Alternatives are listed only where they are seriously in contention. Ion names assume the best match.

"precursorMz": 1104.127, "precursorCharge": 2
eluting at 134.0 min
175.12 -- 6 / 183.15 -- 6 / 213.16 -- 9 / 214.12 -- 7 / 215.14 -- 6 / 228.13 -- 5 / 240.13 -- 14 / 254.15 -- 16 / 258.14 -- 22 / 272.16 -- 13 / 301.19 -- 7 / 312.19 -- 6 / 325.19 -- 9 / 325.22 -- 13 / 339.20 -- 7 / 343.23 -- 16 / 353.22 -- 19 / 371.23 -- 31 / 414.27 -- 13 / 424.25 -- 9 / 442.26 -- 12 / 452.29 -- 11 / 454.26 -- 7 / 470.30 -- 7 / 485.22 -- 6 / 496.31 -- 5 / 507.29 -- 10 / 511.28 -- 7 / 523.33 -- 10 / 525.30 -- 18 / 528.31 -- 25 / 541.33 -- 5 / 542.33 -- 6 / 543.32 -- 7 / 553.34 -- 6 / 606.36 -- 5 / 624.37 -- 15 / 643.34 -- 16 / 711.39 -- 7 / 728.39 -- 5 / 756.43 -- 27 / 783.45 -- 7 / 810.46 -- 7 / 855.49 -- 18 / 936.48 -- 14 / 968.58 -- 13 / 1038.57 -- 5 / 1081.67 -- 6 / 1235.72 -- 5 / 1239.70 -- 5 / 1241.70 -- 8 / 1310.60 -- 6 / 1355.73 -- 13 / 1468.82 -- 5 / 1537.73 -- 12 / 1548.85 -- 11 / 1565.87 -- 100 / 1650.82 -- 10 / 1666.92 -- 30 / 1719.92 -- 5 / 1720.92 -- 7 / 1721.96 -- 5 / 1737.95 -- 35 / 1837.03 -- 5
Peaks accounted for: 213.16 = int LV | 215.14 = int TL | 228.13 = int LN | 240.13 = b3-H2O | 254.15 = int GTL-H2O | 258.14 = b3 | 272.16 = int GTL | 312.19 = int TPL | 325.19 = int PLN | 343.23 = a4 | 353.22 = b4-H2O | 371.23 = b4 | 414.27 = y4 | 452.29 = b5-H2O | 470.30 = b5 | 485.22 = int PLNC(cam) | 511.28 = y5-NH3 | 523.33 = b6-H2O | 528.31 = y5 | 541.33 = b6 | 624.37 = b7-H2O | 643.34 = y6 | 711.39 = int PLNC(cam)LL | 756.43 = y7 | 783.45 = y14++ | 855.49 = y8 | 968.58 = y9 | 1081.67 = y10 | 1355.73 = y12 | 1468.82 = y13 | 1548.85 = y14-NH3 | 1565.87 = y14 | 1666.92 = y15 | 1720.92 = y16-NH3 | 1737.95 = y16 | 1837.03 = y17
Top candidate: VGTLVATPLNC(cam)LLVLDNGPIK
Estimated confidence: 0.99
Modifications: carbamidomethylation on C11 | Calculated monoisotopic mass: 2206.2395 Da | Cleavages seen: 14 of 20 | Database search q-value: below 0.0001 | Protein: ABC transporter, periplasmic substrate-binding protein (SPO0050, Q5LWK7) | Neutral mass: 2206.239 Da

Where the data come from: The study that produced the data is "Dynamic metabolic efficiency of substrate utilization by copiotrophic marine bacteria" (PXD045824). The study covers Alteromonas macleodii and Ruegeria pomeroyi DSS-3. The sample: strain: DSS-3; material: cells; medium: glucose + acetate. Protease for the digest: trypsin. Spectrometer: Orbitrap Fusion.